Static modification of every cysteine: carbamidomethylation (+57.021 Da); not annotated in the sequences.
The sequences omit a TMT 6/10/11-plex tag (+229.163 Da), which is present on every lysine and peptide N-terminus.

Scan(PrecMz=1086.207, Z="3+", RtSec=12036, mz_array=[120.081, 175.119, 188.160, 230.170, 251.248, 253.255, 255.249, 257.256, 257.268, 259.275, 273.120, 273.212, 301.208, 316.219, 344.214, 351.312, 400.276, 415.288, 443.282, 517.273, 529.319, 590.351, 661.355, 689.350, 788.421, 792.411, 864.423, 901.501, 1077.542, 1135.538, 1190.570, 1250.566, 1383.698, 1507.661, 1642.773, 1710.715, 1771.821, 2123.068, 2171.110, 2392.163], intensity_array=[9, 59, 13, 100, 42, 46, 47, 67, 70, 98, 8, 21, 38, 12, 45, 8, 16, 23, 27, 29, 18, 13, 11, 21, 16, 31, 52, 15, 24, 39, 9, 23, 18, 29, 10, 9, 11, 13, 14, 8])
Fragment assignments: 175.119 [y1], 517.273 [y5], 864.423 [y8], 1135.538 [y11], 1250.566 [y12], 1507.661 [y15], 344.214 [b1], 443.282 [b2], 590.351 [b3], 792.411 [b5], 1077.542 [b8], 273.120 [y2-NH3], 316.219 [a1], 415.288 [a2], 120.081 [imm(F)], 230.170 [whole tag]
Sequence: NVFSDLGDKISDAADDVGDFAEGVADR
Reliability: probable
Modified residues: only the fixed ones
Explained intensity: 45%
Protein's organism: Mytilus galloprovincialis
Neutral mass: 3255.599 Da
Residues whose order the peaks leave open: S4-D5, L6-D8, K9-D12, A13-D15, V17-D19, F20-E22, G23-D26

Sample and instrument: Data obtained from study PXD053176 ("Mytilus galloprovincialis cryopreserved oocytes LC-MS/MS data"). Sample source (organism): Mytilus galloprovincialis. Sample conditions: material: oocytes; multiplexed conditions: seawater control, DMSO 1.5 M, ethylene glycol 1.5 M, each cryoprotectant with flash freezing or monitored slow freezing; fraction: 5. The proteins were cleaved with trypsin. The instrument in this experiment was LTQ Orbitrap Elite.